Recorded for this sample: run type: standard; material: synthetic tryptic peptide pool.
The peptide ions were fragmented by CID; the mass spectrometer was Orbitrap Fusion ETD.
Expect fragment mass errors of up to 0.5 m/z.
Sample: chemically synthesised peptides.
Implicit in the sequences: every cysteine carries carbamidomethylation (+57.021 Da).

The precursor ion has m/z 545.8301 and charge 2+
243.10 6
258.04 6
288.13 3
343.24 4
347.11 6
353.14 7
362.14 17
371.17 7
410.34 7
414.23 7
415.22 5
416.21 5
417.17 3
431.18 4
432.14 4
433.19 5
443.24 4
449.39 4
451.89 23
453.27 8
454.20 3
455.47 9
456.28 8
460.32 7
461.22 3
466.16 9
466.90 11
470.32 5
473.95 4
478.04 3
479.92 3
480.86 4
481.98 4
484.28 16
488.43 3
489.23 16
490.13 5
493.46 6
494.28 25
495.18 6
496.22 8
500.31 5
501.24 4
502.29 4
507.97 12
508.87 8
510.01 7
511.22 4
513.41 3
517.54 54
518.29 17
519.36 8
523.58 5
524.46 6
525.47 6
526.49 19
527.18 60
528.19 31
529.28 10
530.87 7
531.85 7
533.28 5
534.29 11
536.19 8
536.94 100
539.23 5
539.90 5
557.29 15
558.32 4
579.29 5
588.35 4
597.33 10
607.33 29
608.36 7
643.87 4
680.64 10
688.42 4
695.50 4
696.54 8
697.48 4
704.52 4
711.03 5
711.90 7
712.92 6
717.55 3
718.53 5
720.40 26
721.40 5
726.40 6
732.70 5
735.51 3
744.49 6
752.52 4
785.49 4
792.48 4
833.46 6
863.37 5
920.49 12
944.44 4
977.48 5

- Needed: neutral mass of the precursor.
  Using (m/z − 1.00728) × 2, the mass is 1089.646 Da.

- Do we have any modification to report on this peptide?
  No, there is none to report.

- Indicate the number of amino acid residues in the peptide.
  The peptide is 10 residues long.

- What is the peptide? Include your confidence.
  LGSLLIFAEK - 99%

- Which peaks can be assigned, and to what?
  - 343.24: a4+
- 347.11: y3+
- 353.14: b4-H2O+
- 371.17: b4+
- 451.89: y8-H2O++
- 484.28: b5+
- 489.23: y9++
- 494.28: y4+
- 495.18: y4+ M+1
- 536.94: parent-H2O++
- 597.33: b6+
- 607.33: y5+
- 608.36: y5+ M+1
- 720.40: y6+
- 721.40: y6+ M+1
- 726.40: b7-H2O+
- 744.49: b7+
- 833.46: y7+
- 920.49: y8+
- 944.44: b9+
- 977.48: y9+

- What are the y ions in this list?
  y3, y4, y5, y6, y7, y8 and y9.

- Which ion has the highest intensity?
  The peak at m/z 536.94 belongs to parent-H2O++, i.e. the whole peptide after loss of water.

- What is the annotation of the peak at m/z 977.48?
  m/z 977.48 is assigned as y9+, that is, the last 9 residues (GSLLIFAEK), charge 1+.

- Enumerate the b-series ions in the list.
  b4, b5, b6, b7 and b9.